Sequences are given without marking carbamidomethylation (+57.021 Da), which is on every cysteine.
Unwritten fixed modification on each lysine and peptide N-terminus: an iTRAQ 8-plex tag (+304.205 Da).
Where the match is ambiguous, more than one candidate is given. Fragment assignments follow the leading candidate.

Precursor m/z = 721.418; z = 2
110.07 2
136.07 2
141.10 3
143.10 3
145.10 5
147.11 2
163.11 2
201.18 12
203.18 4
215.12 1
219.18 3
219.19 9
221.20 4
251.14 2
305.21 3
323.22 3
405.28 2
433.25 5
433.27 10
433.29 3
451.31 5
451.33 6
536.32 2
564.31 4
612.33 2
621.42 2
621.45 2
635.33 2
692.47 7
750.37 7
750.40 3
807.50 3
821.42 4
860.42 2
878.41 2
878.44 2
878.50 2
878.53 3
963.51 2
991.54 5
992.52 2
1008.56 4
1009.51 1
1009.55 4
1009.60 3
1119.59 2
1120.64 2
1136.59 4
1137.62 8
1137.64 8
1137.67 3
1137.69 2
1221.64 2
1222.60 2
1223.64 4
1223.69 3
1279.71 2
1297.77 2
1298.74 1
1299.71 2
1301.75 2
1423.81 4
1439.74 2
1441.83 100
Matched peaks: 451.31 y1 +K | 621.42 y3 +GI | 692.47 y4 +A | 807.50 y5 +D | 878.53 y6 +A | 1009.55 y7 +M | 433.27 b1 +Q | 564.31 b2 +M | 750.37 b4 +AD | 821.42 b5 +A | 878.44 b6 +G | 991.54 b7 +I | 992.52 y7-NH3 | 860.42 b6-H2O | 405.28 a1 | 536.32 a2 | 1441.83 parent | 305.21 whole tag
Putative peptide: QMADAGIK, very high
Molecular formula: C48[13C]14H108N16[15N]2O18S; Monoisotopic mass: 1440.8220 Da; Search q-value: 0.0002; Residues whose order the peaks leave open: none

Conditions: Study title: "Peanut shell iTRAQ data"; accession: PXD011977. Material from Arachis hypogaea was analysed. The protease used was trypsin. The experiment used TripleTOF 5600 as its mass spectrometer.